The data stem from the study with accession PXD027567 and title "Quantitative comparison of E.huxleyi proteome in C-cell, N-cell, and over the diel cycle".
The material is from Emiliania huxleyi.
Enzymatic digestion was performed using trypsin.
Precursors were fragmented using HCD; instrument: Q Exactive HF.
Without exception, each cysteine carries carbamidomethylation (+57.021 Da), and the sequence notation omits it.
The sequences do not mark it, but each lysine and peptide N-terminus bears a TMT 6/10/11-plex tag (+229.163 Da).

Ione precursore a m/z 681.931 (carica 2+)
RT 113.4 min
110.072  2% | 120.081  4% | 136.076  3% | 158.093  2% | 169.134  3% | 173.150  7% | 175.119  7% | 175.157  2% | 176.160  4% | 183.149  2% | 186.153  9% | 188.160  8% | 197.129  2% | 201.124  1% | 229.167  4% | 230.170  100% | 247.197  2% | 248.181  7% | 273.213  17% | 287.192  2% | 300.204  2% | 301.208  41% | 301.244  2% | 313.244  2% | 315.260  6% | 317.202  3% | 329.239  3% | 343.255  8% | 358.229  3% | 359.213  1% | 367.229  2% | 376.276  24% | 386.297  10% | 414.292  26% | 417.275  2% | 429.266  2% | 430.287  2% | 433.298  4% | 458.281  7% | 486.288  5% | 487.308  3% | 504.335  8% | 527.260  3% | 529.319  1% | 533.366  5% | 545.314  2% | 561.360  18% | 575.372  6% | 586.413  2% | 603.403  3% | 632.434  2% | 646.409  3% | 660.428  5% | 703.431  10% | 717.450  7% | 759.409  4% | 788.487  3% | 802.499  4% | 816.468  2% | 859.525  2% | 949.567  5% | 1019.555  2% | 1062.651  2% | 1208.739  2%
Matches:
- AIFVGAAQK - very strong, 99%
Modified residues: only the fixed ones | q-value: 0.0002 | Order not fixed by the main ion series: none
Assigned peaks:
110.072  2% (unknown) | 120.081  4% (imm(F)) | 136.076  3% (unknown) | 158.093  2% (unknown) | 169.134  3% (unknown) | 173.150  7% (unknown) | 175.119  7% (unknown) | 175.157  2% (unknown) | 176.160  4% (unknown) | 183.149  2% (unknown) | 186.153  9% (unknown) | 188.160  8% (unknown) | 197.129  2% (unknown) | 201.124  1% (unknown) | 229.167  4% (unknown) | 230.170  100% (cleaved tag) | 247.197  2% (unknown) | 248.181  7% (unknown) | 273.213  17% (a1) | 287.192  2% (unknown) | 300.204  2% (unknown) | 301.208  41% (b1) | 301.244  2% (unknown) | 313.244  2% (unknown) | 315.260  6% (unknown) | 317.202  3% (unknown) | 329.239  3% (unknown) | 343.255  8% (unknown) | 358.229  3% (unknown) | 359.213  1% (unknown) | 367.229  2% (unknown) | 376.276  24% (y1) | 386.297  10% (a2) | 414.292  26% (b2) | 417.275  2% (unknown) | 429.266  2% (unknown) | 430.287  2% (unknown) | 433.298  4% (unknown) | 458.281  7% (unknown) | 486.288  5% (unknown) | 487.308  3% (y2-NH3) | 504.335  8% (y2) | 527.260  3% (unknown) | 529.319  1% (unknown) | 533.366  5% (a3) | 545.314  2% (unknown) | 561.360  18% (b3) | 575.372  6% (y3) | 586.413  2% (unknown) | 603.403  3% (unknown) | 632.434  2% (a4) | 646.409  3% (y4) | 660.428  5% (b4) | 703.431  10% (y5) | 717.450  7% (b5) | 759.409  4% (unknown) | 788.487  3% (b6) | 802.499  4% (y6) | 816.468  2% (unknown) | 859.525  2% (b7) | 949.567  5% (y7) | 1019.555  2% (unknown) | 1062.651  2% (y8) | 1208.739  2% (unknown)
Likely also present: LDSVDVAGK [z=2] - y2 433.298, b2 458.281, b3 545.314, y4 603.403, b5 759.409, y8 1019.555